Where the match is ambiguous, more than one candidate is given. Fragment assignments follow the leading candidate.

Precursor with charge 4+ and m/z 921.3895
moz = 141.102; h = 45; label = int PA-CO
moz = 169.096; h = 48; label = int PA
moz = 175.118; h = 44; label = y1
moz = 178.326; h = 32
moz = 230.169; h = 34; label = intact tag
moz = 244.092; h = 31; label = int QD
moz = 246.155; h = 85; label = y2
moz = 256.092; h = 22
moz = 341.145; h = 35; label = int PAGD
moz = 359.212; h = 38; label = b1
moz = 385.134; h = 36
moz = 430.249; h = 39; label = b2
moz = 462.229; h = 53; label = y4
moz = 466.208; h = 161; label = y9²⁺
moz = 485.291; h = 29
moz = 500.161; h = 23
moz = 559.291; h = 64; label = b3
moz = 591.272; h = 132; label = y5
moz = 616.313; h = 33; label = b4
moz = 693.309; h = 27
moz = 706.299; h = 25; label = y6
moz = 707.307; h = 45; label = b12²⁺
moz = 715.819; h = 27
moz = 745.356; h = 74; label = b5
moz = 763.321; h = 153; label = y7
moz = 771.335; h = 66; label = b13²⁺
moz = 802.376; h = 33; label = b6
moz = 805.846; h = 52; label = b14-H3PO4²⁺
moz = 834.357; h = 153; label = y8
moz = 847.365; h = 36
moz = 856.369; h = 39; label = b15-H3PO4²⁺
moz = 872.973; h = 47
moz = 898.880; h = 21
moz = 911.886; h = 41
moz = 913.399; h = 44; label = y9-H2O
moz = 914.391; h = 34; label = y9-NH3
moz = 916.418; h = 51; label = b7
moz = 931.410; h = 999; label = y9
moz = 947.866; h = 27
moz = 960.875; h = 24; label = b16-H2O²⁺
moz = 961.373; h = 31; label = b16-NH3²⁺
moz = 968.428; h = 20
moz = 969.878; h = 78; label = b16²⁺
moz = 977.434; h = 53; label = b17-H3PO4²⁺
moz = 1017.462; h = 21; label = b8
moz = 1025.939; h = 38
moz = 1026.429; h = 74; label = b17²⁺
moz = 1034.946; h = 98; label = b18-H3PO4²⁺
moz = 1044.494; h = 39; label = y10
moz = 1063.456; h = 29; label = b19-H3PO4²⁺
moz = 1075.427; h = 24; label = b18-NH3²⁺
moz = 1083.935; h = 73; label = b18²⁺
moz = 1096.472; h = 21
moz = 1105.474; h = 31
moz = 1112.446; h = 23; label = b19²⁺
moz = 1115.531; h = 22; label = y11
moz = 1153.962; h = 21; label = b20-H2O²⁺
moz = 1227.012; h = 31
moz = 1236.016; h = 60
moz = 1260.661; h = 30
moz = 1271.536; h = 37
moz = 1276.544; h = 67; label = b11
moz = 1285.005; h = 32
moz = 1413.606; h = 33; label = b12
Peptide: [TMT6plex]-EAEGEGNTGSDHQS[Phospho]TELDGTQDAIPAGDESEAR
Reliability: fairly high
Alternatives: [TMT6plex]-EAEGEGNTGSDHQST[Phospho]ELDGTQDAIPAGDESEAR, very low
The doubt is over which residue is modified.
PTMs: a TMT 6/10/11-plex tag on the N-terminus and phosphorylation on S14 | Monoisotopic mass: 3681.5390 Da | Explained intensity: 83% | Organism: Mus musculus | Measured neutral mass: 3681.529 Da | Residues the ladder does not order: G9-D11, S14-E16, T20-D22, S30-E31

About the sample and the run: The sample was taken from Mus musculus. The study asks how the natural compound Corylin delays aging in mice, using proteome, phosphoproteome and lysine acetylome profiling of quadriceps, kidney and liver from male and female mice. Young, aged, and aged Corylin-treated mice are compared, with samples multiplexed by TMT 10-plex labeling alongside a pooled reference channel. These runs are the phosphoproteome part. Conditions of this sample: strain: C57BL/6J; material: quadriceps muscle; extract: TiO2 phosphopeptide enrichment (acetyl-lysine flow-through); sex: female; mixed groups: young, aged, aged + Corylin, pooled reference. Cleaved with trypsin. Which instrument? Orbitrap Fusion Lumos.